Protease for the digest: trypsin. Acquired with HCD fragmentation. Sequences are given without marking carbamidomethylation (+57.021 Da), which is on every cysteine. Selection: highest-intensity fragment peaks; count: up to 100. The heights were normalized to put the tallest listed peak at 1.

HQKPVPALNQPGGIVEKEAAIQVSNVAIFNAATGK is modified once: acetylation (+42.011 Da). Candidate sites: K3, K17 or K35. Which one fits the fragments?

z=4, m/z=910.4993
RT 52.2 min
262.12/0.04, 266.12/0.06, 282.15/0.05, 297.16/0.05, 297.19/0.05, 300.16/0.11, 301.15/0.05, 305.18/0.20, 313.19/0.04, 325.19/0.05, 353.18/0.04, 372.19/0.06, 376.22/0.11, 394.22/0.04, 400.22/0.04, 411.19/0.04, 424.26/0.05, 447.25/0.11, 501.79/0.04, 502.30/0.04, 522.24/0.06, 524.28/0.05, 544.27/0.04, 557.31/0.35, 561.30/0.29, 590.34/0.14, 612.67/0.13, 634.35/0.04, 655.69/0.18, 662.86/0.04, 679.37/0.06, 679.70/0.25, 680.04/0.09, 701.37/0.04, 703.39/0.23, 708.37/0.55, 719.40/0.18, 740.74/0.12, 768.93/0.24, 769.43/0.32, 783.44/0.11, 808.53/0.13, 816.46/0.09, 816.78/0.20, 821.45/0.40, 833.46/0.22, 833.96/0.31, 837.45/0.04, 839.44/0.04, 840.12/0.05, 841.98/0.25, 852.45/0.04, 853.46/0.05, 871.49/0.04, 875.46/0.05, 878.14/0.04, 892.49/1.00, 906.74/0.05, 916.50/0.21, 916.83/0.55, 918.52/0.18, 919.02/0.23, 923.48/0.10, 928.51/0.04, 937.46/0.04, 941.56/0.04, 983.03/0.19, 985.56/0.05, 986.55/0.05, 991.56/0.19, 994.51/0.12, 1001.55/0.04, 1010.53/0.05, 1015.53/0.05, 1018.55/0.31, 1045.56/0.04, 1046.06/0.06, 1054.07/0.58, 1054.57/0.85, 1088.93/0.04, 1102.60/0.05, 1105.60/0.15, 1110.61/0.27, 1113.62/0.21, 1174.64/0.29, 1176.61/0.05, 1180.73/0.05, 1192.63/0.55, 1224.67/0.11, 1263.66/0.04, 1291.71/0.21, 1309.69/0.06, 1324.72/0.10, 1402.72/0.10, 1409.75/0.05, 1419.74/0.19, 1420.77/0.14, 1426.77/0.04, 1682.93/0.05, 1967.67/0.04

Checked against b10++ at 557.31, b15++ at 768.93 and b16++ at 833.46: K17 fits, no fit for K3. Localization to K17 is in line with y9+ at 892.49, b20++ at 1054.07 and y12+ at 1192.63; localization to K35 is not. Assigned site K17: HQKPVPALNQPGGIVEK(ac)EAAIQVSNVAIFNAATGK.

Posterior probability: 0.90
Fragment ions:
y9+	892.49
b20++ iso1	1054.57
b20++	1054.07
y12+	1192.63
y7+	708.37
b26+++ iso1	916.83
y8+	821.45
b10++	557.31
b15++ iso1	769.43
b19++	1018.55
b16++ iso1	833.96
y6+	561.30
b22++	1174.64
b21++	1110.61
b15++	768.93
b17++ iso1	919.02
b16++	833.46
y13+	1291.71
b26+++	916.50
b10+	1113.62
y3+	305.18
y10+	991.56
y14+	1419.74
b18++	983.03
b17++	918.52
b18+++	655.69
b14++	719.40
y11+	1105.60
b5+	590.34
b14-NH3+	1420.77
b17+++	612.67
b21+++	740.74
y4+	376.22
internal-EK(ac)	300.16
y5+	447.25
b22+++	783.44
y27+++	923.48
y14-NH3+	1402.72
b13+	1324.72
b23+++	816.46
internal-SNVA	372.19
b19+++	679.37
b20-NH3++ iso1	1046.06
b2+	266.12
b27++	1409.75
y9-NH3+	875.46
internal-PGGI	325.19
internal-VSN	301.15
internal-EK(ac)-H2O	282.15
internal-PGGIV	424.26
internal-PALNQ	524.28
b9+	985.56
y14-H2O++	701.37
y25++	1263.66
b3+	394.22
internal-VSNV	400.22
b20-NH3++	1045.56
internal-FN	262.12
b12++	634.35
b13++	662.86
internal-AIQ	313.19
y6-NH3+	544.27